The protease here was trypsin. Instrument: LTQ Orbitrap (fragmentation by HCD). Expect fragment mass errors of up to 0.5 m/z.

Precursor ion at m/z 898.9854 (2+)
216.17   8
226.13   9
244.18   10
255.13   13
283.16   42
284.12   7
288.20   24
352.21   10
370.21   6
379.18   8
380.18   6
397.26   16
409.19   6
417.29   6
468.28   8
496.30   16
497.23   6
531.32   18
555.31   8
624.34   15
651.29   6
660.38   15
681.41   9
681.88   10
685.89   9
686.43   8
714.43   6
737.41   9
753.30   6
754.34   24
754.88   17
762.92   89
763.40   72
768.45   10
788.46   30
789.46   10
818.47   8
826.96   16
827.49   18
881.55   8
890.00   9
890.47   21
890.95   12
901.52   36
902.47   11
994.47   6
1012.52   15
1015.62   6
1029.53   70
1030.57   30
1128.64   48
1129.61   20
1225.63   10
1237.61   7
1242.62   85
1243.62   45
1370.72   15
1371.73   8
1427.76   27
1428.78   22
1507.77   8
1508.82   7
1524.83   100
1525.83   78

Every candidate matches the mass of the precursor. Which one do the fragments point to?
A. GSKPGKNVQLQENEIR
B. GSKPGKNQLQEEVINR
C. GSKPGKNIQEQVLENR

A, peptide GSKPGKNVQLQENEIR.

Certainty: high
Peaks accounted for:
- 255.13: b3-H2O
- 288.20: y2
- 352.21: b4-H2O
- 370.21: b4
- 409.19: b5-H2O
- 417.29: y3
- 531.32: y4
- 555.31: b6
- 651.29: b7-H2O
- 660.38: y5
- 685.89: y11++
- 714.43: y12++
- 762.92: y13++
- 768.45: b8
- 788.46: y6
- 789.46: y6 iso1
- 826.96: y14++
- 890.00: parent-H2O++
- 890.95: parent-NH3++
- 901.52: y7
- 902.47: y7 iso1
- 1012.52: y8-NH3
- 1029.53: y8
- 1030.57: y8 iso1
- 1128.64: y9
- 1129.61: y9 iso1
- 1225.63: y10-NH3
- 1242.62: y10
- 1243.62: y10 iso1
- 1370.72: y11
- 1371.73: y11 iso1
- 1427.76: y12
- 1428.78: y12 iso1
- 1507.77: y13-NH3
- 1508.82: y13-NH3 iso1
- 1524.83: y13
- 1525.83: y13 iso1